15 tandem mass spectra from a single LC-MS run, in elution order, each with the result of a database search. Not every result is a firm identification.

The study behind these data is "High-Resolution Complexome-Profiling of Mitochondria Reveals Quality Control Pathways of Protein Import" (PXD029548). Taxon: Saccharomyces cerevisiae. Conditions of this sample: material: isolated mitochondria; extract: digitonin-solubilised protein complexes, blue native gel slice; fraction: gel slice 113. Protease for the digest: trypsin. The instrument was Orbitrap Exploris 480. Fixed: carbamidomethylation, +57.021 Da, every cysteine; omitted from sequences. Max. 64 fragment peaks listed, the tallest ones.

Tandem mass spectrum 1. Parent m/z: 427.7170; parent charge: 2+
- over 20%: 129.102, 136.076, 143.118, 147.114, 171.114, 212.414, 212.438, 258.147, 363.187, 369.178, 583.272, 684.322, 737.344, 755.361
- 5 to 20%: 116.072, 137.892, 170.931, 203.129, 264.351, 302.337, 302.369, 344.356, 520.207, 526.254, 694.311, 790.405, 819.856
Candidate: VATGYSEK
Posterior probability: 99%
Competing matches: none
PTMs: none; Formula: C37H59N9O14; Calculated monoisotopic mass: 853.4181 Da; Mass error: +1.5 ppm; Taxon: Saccharomyces cerevisiae; Order not shown by the fragments: S6-E7
What each peak is:
mz,ion
129.10,y(1)-H2O+
136.08,immonium Y
143.12,a(2)+
147.11,y(1)+
171.11,b(2)+
258.15,y(2)-H2O+
363.19,y(3)+
369.18,y(7)-H2O++
526.25,y(4)+
583.27,y(5)+
684.32,y(6)+
737.34,y(7)-H2O+
755.36,y(7)+

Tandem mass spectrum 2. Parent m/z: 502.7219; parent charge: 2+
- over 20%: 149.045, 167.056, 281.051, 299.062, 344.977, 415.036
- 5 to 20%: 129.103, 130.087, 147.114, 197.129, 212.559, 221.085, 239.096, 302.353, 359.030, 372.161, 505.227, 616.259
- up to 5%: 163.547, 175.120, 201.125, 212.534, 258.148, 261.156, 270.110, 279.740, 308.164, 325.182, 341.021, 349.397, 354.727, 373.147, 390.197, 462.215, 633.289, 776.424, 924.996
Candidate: (pyro)-QLM(ox)QDNEK
Posterior probability: 90%
Competing matches: none
PTMs: cyclisation to pyroglutamate on the N-terminus and oxidation on M3; Formula: C40H65N11O17S; Calculated monoisotopic mass: 1003.4281 Da; Mass error: +1.2 ppm; Taxon: Saccharomyces cerevisiae; Order not shown by the fragments: Q1-M3, N6-E7
What each peak is:
mz,ion
129.10,y(1)-H2O+
130.09,y(1)-NH3+
147.11,y(1)+
197.13,a(2)+
258.15,y(2)-H2O+
308.16,b(3)-CH4SO+
372.16,b(3)+
390.20,y(3)+
505.23,y(4)+
616.26,y(5)-NH3+
633.29,y(5)+

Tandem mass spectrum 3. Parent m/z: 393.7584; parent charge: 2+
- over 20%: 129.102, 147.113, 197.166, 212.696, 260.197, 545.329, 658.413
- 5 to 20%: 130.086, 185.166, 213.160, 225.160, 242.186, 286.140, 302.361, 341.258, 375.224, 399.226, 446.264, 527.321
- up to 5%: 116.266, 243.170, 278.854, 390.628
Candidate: KIVADLK
Posterior probability: 99%
Competing matches: none
PTMs: none; Formula: C36H67N9O10; Calculated monoisotopic mass: 785.5011 Da; Mass error: +1.5 ppm; Taxon: Saccharomyces cerevisiae; Order not shown by the fragments: none
What each peak is:
mz,ion
129.10,y(1)-H2O+
130.09,y(1)-NH3+
147.11,y(1)+
185.17,internal IV-CO
213.16,internal IV
225.16,b(2)-NH3+
242.19,b(2)+
243.17,y(2)-NH3+
260.20,y(2)+
286.14,internal VAD
341.26,b(3)+
375.22,y(3)+
399.23,internal IVAD
446.26,y(4)+
527.32,b(5)+
545.33,y(5)+
658.41,y(6)+

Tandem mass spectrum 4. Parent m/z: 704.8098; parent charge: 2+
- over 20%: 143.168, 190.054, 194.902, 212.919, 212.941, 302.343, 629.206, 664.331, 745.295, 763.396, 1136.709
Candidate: (ac)-M(ox)NNNNVTEATSR
Posterior probability: 90%
Competing matches: none
PTMs: acetylation on the N-terminus and oxidation on M1; Formula: C53H89N19O24S; Calculated monoisotopic mass: 1407.6049 Da; Mass error: +0.1 ppm; Taxon: Saccharomyces cerevisiae; Order not shown by the fragments: T7-R12
What each peak is:
mz,ion
190.05,b(1)+
629.21,b(5)-NH3+
664.33,y(6)+
745.30,b(6)+
763.40,y(7)+

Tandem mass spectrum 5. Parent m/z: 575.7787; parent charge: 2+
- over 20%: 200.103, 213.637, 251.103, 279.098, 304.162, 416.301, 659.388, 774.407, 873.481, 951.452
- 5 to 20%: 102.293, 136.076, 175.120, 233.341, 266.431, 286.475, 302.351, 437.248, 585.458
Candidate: AQYANAIDER
Posterior probability: 90%
Competing matches: none
PTMs: none; Formula: C48H75N15O18; Calculated monoisotopic mass: 1149.5415 Da; Mass error: +1.2 ppm; Taxon: Saccharomyces cerevisiae; Order not shown by the fragments: A1-Q2, Y3-D8
What each peak is:
mz,ion
136.08,immonium Y
175.12,y(1)+
200.10,b(2)+
304.16,y(2)+
951.45,y(8)+

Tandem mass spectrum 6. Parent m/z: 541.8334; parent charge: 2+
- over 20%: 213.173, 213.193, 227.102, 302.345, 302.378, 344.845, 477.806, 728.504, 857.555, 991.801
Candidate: GAPELLLNKK
Posterior probability: 90%
Competing matches: none
PTMs: none; Formula: C49H87N13O14; Calculated monoisotopic mass: 1081.6495 Da; Mass error: +2.5 ppm; Taxon: Saccharomyces cerevisiae; Order not shown by the fragments: G1-A2, L5-K10
What each peak is:
mz,ion
477.81,y(8)++
728.50,y(6)+
857.56,y(7)+

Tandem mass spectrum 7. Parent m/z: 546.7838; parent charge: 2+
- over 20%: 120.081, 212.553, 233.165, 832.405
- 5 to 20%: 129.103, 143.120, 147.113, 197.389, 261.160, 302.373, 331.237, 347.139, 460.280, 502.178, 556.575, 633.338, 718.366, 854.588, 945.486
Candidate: FLNEEELAK
Posterior probability: 99%
Competing matches: none
PTMs: none; Formula: C49H77N11O17; Calculated monoisotopic mass: 1091.5499 Da; Mass error: +2.9 ppm; Taxon: Saccharomyces cerevisiae; Order not shown by the fragments: L7-A8
What each peak is:
mz,ion
120.08,immonium F
129.10,y(1)-H2O+
147.11,y(1)+
233.17,a(2)+
261.16,b(2)+
331.24,y(3)+
460.28,y(4)+
502.18,internal NEEE
718.37,y(6)+
832.41,y(7)+
945.49,y(8)+

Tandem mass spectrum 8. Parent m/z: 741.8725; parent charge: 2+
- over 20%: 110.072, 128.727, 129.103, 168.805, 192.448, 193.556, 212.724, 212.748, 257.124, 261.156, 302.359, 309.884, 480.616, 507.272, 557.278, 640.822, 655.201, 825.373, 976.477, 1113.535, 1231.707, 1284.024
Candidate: GAAGIHLEDQMVGGK
Posterior probability: 90%
Competing matches: none
PTMs: none; Formula: C62H103N19O21S; Calculated monoisotopic mass: 1481.7297 Da; Mass error: +0.5 ppm; Taxon: Saccharomyces cerevisiae; Order not shown by the fragments: G1-G4, L7-V12, G13-K15
What each peak is:
mz,ion
110.07,immonium H
129.10,y(1)-H2O+
257.12,b(4)+
261.16,y(3)+
507.27,b(6)+
557.28,y(10)++
976.48,y(9)+
1113.54,y(10)+

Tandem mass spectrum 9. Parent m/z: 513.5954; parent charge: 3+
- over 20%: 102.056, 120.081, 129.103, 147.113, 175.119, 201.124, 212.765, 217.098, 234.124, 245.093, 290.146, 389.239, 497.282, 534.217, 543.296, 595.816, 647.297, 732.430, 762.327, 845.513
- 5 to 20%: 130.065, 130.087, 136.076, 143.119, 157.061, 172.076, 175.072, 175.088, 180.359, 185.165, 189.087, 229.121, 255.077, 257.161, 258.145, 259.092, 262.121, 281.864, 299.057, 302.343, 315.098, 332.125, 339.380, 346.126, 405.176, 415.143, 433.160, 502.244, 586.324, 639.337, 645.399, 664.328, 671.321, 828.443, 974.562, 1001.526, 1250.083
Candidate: NFSSEELSQKLEK
Posterior probability: 99%
Competing matches: none
PTMs: none; Formula: C66H107N17O25; Calculated monoisotopic mass: 1537.7624 Da; Mass error: +1.3 ppm; Taxon: Saccharomyces cerevisiae; Order not shown by the fragments: N1-F2, S4-E5, Q9-K10, L11-E12
What each peak is:
mz,ion
102.06,immonium E
120.08,immonium F
129.10,y(1)-H2O+
130.07,y(2)-NH3++
130.09,y(1)-NH3+
147.11,y(1)+
157.06,internal SS-H2O
175.07,internal SS
201.12,internal LS
234.12,a(2)+
245.09,b(2)-NH3+
257.16,internal QK
258.15,y(2)-H2O+
259.09,internal EE
262.12,b(2)+
332.13,b(3)-NH3+
346.13,internal SEE
389.24,y(3)+
433.16,internal SSEE
543.30,y(9)-H2O++
595.82,y(10)++
639.34,y(11)++
645.40,y(5)+
732.43,y(6)+
845.51,y(7)+
974.56,y(8)+

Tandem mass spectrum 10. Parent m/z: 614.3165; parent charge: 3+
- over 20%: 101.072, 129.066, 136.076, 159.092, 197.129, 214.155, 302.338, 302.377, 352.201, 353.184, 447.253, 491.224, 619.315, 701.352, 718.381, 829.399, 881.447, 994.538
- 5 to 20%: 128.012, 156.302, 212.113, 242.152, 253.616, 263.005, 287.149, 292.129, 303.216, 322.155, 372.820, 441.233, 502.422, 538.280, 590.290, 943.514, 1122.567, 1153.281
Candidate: QIQWYQLYVNSDRK
Posterior probability: 90%
Competing matches: none
PTMs: none; Formula: C84H125N23O24; Calculated monoisotopic mass: 1839.9268 Da; Mass error: +0.5 ppm; Taxon: Saccharomyces cerevisiae; Order not shown by the fragments: Q1-I2, Q3-Q6, N10-D12, R13-K14
What each peak is:
mz,ion
101.07,a(1)+
136.08,immonium Y
159.09,immonium W
214.16,a(2)+
242.15,b(2)+
292.13,internal YQ
303.22,y(2)+
352.20,b(3)-H2O+
353.18,b(3)-NH3+
441.23,y(7)++
538.28,b(4)-H2O+
619.32,y(5)+
701.35,b(5)-H2O+
718.38,y(6)+
829.40,b(6)-H2O+
881.45,y(7)+
994.54,y(8)+

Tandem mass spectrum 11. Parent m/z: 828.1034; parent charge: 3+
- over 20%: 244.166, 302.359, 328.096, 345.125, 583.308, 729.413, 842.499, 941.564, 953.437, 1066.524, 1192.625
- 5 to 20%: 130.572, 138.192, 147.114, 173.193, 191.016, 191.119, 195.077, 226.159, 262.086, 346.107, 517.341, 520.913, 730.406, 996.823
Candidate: YGTM(ox)KENIINM(ox)TIVLPDGTIVK
Posterior probability: 90%
Competing matches: none
PTMs: oxidation on M4 and oxidation on M11; Formula: C109H184N26O35S2; Calculated monoisotopic mass: 2481.2859 Da; Mass error: +1.0 ppm; Taxon: Saccharomyces cerevisiae; Order not shown by the fragments: Y1-I8, N10-I13, P16-D17, G18-V21
What each peak is:
mz,ion
147.11,y(1)+
517.34,y(5)+
583.31,internal PDGTIV
729.41,y(7)+
842.50,y(8)+
941.56,y(9)+
953.44,b(8)+
1066.52,b(9)+

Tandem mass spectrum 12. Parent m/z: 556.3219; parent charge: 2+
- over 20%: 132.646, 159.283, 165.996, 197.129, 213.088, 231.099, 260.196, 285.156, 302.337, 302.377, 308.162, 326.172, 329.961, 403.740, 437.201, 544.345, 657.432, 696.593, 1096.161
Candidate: (pyro)-QLTEINGLLK
Posterior probability: 90%
Competing matches: none
PTMs: cyclisation to pyroglutamate on the N-terminus; Formula: C50H86N12O16; Calculated monoisotopic mass: 1110.6285 Da; Mass error: +0.7 ppm; Taxon: Saccharomyces cerevisiae; Order not shown by the fragments: Q1-T3, N6-L8, L9-K10
What each peak is:
mz,ion
197.13,a(2)+
213.09,internal TE-H2O
231.10,internal TE
260.20,y(2)+
285.16,internal ING
308.16,b(3)-H2O+
326.17,b(3)+
437.20,b(4)-H2O+
544.35,y(5)+
657.43,y(6)+

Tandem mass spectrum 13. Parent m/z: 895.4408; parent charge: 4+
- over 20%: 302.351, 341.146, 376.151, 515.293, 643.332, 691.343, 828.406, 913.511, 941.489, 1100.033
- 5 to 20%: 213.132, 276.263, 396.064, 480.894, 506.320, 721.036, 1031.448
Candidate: NAERPLM(ox)LPENVPYDITFENVTFGYHPDRK
Posterior probability: 60%
Competing matches: another sequence or form [40%]
What each peak is:
mz,ion
341.15,internal PEN
376.15,internal PYD
515.29,y(4)+
828.41,b(7)+
941.49,b(8)+
1100.03,y(18)++

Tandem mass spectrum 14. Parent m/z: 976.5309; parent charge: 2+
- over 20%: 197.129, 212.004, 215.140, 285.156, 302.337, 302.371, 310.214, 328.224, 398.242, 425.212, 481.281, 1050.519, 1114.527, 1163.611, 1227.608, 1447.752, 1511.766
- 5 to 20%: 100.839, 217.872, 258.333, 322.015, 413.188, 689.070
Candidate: LTIIGGGIIGLEM(ox)GSVYSR
Posterior probability: 90%
Competing matches: none
PTMs: oxidation on M13; Formula: C86H146N22O27S; Calculated monoisotopic mass: 1951.0448 Da; Mass error: +1.2 ppm; Taxon: Saccharomyces cerevisiae; Order not shown by the fragments: L1-T2, G5-I8, G10-V16, Y17-R19
What each peak is:
mz,ion
197.13,b(2)-H2O+
215.14,b(2)+
285.16,internal IGGG
310.21,b(3)-H2O+
328.22,b(3)+
425.21,y(3)+
1050.52,y(10)-CH4SO+
1114.53,y(10)+
1163.61,y(11)-CH4SO+
1227.61,y(11)+
1447.75,y(15)-CH4SO+
1511.77,y(15)+

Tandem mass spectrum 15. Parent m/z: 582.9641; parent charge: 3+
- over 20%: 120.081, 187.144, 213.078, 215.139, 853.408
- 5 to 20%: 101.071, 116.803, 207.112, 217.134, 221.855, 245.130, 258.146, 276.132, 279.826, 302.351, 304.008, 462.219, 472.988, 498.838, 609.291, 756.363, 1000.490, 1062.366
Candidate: TLLSGFQFPFFGEEK
Posterior probability: 90%
Competing matches: none
PTMs: none; Formula: C85H119N17O23; Calculated monoisotopic mass: 1745.8665 Da; Mass error: +2.3 ppm; Taxon: Saccharomyces cerevisiae; Order not shown by the fragments: T1-L2, L3-Q7, G12-K15
What each peak is:
mz,ion
101.07,immonium Q
120.08,immonium F
187.14,a(2)+
215.14,b(2)+
217.13,internal FP-CO
245.13,internal FP
258.15,y(2)-H2O+
462.22,y(4)+
609.29,y(5)+
756.36,y(6)+
853.41,y(7)+
1000.49,y(8)+